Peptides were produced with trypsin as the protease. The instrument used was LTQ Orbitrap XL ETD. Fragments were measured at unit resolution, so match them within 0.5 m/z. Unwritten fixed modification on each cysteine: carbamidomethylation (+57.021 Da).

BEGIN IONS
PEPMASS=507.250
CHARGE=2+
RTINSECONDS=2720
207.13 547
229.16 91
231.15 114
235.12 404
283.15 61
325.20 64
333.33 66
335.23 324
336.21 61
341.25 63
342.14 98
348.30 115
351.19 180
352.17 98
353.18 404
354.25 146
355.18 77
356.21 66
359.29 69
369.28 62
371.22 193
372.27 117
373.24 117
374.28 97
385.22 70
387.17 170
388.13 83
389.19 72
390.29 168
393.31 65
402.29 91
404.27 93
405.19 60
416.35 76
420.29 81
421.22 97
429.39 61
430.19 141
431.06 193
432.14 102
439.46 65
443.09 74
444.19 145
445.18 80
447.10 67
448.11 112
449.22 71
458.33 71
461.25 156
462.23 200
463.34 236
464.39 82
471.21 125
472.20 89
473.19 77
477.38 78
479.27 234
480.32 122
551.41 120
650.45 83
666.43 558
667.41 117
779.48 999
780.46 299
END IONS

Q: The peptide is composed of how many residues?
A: Length: 8 residues.

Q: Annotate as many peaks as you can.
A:
404.27 → y3 +QEK
551.41 → y4 +F
666.43 → y5 +D
779.48 → y6 +I
390.29 → y6++
235.12 → b2 +SF
348.30 → b3 +I
463.34 → b4 +D
207.13 → a2
464.39 → b4 iso1
667.41 → y5 iso1
780.46 → y6 iso1

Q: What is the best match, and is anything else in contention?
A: SFIDFQEK
Probability correct: 95%
Next best: nothing close